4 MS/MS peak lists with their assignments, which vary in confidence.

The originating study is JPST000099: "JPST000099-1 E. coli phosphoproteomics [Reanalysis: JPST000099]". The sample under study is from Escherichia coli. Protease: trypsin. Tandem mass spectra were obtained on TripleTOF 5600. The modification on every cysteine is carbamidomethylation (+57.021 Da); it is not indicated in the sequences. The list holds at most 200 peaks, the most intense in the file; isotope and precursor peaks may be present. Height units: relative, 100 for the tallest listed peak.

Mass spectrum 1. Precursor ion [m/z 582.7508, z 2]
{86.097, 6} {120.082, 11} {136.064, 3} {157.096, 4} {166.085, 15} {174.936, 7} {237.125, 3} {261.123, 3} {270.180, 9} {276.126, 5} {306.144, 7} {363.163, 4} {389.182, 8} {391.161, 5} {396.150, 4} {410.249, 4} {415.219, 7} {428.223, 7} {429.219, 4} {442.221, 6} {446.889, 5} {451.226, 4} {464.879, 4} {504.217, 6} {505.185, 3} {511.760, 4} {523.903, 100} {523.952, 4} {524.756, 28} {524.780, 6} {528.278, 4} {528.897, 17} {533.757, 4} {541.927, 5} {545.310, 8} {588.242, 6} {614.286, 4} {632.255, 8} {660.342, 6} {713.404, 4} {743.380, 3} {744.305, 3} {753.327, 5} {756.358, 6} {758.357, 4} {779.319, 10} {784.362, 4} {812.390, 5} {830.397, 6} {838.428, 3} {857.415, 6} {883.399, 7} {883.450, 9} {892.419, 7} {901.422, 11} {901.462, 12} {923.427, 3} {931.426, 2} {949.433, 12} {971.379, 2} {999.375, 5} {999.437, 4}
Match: VGLFQDTS(+79.97)AF (confidence 80%); alternatively VGLFQDT(+79.97)SAF (confidence 20%)
The site of the modification is ambiguous.
Fragment annotation, assuming the first:
m/z 86.097: Imm-L/I
m/z 120.082: Imm-F
m/z 157.096: b2
m/z 166.085: y1
m/z 237.125: y2
m/z 270.180: b3
m/z 306.144: y3-H3PO4
m/z 528.278: b5-NH3
m/z 533.757: prec-H3PO4^2
m/z 545.310: b5
m/z 660.342: b6
m/z 743.380: b7-H2O
m/z 830.397: b8-H3PO4
m/z 901.462: b9-H3PO4
m/z 999.437: b9

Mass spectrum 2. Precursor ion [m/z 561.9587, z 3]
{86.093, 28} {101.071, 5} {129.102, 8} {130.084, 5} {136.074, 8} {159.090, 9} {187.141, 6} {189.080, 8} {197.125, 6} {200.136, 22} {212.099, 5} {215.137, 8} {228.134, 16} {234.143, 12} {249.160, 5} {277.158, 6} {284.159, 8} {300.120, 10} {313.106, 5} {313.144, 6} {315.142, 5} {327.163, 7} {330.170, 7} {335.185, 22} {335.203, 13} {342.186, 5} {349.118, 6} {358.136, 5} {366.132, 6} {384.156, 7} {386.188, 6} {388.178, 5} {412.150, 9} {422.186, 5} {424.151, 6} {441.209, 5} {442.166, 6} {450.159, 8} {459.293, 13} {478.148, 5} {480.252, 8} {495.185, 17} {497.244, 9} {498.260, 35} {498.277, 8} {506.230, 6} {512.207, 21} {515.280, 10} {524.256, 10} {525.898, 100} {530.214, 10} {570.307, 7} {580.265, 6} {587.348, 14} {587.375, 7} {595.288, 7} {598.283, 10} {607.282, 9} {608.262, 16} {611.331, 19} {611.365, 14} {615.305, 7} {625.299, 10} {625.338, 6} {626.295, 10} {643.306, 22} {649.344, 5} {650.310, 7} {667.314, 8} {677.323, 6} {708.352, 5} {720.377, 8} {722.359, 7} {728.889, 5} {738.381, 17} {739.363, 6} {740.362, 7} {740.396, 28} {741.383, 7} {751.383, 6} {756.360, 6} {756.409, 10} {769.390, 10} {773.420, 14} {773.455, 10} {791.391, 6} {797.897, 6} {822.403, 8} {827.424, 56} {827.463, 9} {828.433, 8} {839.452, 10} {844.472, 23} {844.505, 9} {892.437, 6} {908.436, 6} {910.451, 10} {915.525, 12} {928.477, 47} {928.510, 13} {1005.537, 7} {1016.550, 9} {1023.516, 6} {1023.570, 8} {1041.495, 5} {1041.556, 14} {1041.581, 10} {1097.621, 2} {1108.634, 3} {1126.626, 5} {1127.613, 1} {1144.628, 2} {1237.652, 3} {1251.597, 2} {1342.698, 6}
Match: AGNGETILTSELYTSK (confidence 99%)
Intensity explained: 34%; Bonds covered: 8 of 15
Fragment annotation:
m/z 101.071: a2
m/z 129.102: y1-H2O
m/z 130.084: y1-NH3
m/z 136.074: Imm-Y
m/z 234.143: y2
m/z 330.170: int. SEL
m/z 412.150: b5-NH3
m/z 480.252: y4-H2O
m/z 498.260: y4
m/z 512.207: b6-H2O
m/z 530.214: b6
m/z 611.331: y5
m/z 625.299: b7-H2O
m/z 626.295: b7-NH3
m/z 643.306: b7
m/z 722.359: y6-H2O
m/z 738.381: b8-H2O
m/z 739.363: b8-NH3
m/z 740.396: y6
m/z 756.409: b8
m/z 769.390: y14-H2O^2
m/z 797.897: y15-H2O^2
m/z 827.424: y7
m/z 828.433: y7 13C
m/z 910.451: y8-H2O
m/z 928.477: y8
m/z 1023.516: y9-H2O
m/z 1041.556: y9

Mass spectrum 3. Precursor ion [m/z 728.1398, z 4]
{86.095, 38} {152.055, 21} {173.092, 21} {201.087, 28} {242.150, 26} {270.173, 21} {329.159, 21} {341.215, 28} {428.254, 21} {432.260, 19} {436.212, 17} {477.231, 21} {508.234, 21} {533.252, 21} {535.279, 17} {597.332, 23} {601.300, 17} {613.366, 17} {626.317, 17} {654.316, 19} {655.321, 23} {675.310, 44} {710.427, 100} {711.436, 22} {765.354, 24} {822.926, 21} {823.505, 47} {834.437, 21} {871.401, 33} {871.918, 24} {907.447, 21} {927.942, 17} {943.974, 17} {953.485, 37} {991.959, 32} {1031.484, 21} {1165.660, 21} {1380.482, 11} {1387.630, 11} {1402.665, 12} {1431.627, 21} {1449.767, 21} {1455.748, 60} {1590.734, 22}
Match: SM(+15.99)AAQAVEQVVEQGQSLSNILPPLQQK (confidence 60%); alternatively something else (confidence 40%)
Fragment annotation:
m/z 86.095: Imm-L/I
m/z 341.215: int. NIL
m/z 613.366: y5
m/z 675.310: b7
m/z 710.427: y6
m/z 711.436: y6 13C
m/z 823.505: y7
m/z 1031.484: b10
m/z 1387.630: b13

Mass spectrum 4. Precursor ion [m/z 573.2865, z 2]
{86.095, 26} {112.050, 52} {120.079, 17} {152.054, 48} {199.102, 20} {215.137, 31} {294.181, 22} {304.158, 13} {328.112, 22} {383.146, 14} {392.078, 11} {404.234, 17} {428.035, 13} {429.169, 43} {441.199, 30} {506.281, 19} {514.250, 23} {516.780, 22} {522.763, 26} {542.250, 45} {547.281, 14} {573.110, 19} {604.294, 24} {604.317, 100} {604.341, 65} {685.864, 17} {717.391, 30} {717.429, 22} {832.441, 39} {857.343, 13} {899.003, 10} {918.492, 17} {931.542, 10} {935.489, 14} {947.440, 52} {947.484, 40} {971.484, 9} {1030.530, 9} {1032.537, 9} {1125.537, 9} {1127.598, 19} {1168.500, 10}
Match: TPDDLPAFNR (confidence 99%)
Intensity explained: 41%; Bonds covered: 5 of 9
Fragment annotation:
m/z 86.095: Imm-L/I
m/z 120.079: Imm-F
m/z 429.169: b4
m/z 441.199: int. PDDL
m/z 514.250: y9-NH3^2
m/z 522.763: y9^2
m/z 542.250: b5
m/z 604.317: y5
m/z 717.391: y6
m/z 832.441: y7
m/z 947.440: y8